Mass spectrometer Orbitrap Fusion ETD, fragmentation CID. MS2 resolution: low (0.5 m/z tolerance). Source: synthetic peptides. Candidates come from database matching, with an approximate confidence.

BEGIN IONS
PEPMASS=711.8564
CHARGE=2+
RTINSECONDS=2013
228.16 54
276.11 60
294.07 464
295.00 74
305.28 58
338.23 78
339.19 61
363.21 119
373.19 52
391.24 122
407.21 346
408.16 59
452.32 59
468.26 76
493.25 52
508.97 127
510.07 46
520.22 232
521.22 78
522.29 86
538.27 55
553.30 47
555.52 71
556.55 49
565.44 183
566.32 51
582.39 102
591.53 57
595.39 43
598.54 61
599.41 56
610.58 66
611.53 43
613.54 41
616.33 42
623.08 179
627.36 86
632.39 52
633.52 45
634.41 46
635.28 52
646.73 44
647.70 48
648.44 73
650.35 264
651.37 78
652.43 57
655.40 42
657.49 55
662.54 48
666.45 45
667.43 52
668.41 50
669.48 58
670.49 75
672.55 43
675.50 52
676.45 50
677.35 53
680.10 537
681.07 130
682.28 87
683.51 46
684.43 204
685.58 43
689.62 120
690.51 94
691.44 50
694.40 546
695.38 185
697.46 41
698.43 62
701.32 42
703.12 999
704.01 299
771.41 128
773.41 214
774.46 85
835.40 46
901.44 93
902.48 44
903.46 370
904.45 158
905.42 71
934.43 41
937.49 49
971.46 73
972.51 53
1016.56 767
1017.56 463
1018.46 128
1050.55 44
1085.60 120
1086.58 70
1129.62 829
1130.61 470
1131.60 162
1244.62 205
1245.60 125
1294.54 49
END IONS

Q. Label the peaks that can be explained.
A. 294.07 = y2 +DC[Carbamidomethyl], 407.21 = y3 +I, 520.22 = y4 +I, 773.41 = y7 +GPV, 901.44 = y8 +Q, 1085.60 = y10 +PS, 338.23 = b3 +SHL, 522.29 = b5 +PS, 650.35 = b6 +Q, 903.46 = b9 +GPV, 1016.56 = b10 +I, 508.97 = b10²⁺, 1129.62 = b11 +I, 565.44 = b11²⁺, 1244.62 = b12 +D, 623.08 = b12²⁺, 276.11 = y2-H2O, 698.43 = y6-H2O, 971.46 = y9-NH3, 632.39 = b6-H2O, 703.12 = parent-H2O²⁺, 408.16 = y3 M+1, 521.22 = y4 M+1, 651.37 = b6 M+1, 774.46 = y7 M+1, 902.48 = y8 M+1, 904.45 = b9 M+1, 972.51 = y9-NH3 M+1, 1017.56 = b10 M+1, 1086.58 = y10 M+1, 1130.61 = b11 M+1, 1245.60 = b12 M+1

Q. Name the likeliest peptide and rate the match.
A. SHLPSQGPVIIDC[Carbamidomethyl]
P(correct): 99%